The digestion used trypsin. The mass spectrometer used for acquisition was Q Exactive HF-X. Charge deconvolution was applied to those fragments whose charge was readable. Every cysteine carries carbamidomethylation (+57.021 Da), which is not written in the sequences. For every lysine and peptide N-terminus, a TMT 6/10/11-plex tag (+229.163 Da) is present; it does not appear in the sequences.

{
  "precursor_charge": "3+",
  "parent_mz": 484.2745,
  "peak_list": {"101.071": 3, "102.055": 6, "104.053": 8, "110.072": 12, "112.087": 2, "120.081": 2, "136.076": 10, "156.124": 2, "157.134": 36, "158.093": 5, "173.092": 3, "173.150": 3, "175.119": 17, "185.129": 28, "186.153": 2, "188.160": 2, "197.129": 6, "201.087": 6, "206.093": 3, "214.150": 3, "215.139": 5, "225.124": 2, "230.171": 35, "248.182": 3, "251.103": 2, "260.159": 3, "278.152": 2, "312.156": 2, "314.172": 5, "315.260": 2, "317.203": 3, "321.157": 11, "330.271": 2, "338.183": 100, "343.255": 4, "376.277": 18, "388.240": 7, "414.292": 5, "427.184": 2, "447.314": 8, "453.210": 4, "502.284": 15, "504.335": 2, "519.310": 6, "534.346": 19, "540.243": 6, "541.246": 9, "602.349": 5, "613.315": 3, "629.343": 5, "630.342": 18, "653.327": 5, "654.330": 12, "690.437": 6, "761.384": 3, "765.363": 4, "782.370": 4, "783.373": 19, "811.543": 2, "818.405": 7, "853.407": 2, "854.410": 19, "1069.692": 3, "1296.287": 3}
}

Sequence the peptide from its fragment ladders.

A neutral mass of 1449.802 Da follows from the precursor at m/z 484.2745 with charge 3+.

y ions read from the C-terminal end; the starting point is water plus a proton (19.018):
y1 376.277: +357.259 = K(+229.16)
y2 447.314: +71.037 = A
y3 534.346: +87.032 = S
y ion 690.437: +156.091 = a gap that could be R, or G + V
The whole peptide (MH+) lies 760.37 above the last y ion, matching an unread stretch

Starting from a proton (1.007), the b series reads from the N-terminus:
b1 317.203: +316.196 = S with the terminal +229.16
b2 388.240: +71.037 = A
b3 502.284: +114.044 = N
b4 630.342: +128.058 = Q
b5 761.384: +131.042 = M
b6 818.405: +57.021 = G

From b 818.405, y 534.346 and the neutral mass: 99.07 = V

The matching sequence is SANQMGVSAK, which has a calculated mass of 1449.802 Da.

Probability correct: 99%
Assigned peaks: [(101.071, "Imm-Q"), (104.053, "Imm-M"), (230.171, "cleaved tag"), (317.203, "b1"), (376.277, "y1"), (388.240, "b2"), (447.314, "y2"), (502.284, "b3"), (534.346, "y3"), (602.349, "a4"), (613.315, "b4-NH3"), (630.342, "b4"), (690.437, "y5"), (761.384, "b5"), (818.405, "b6")]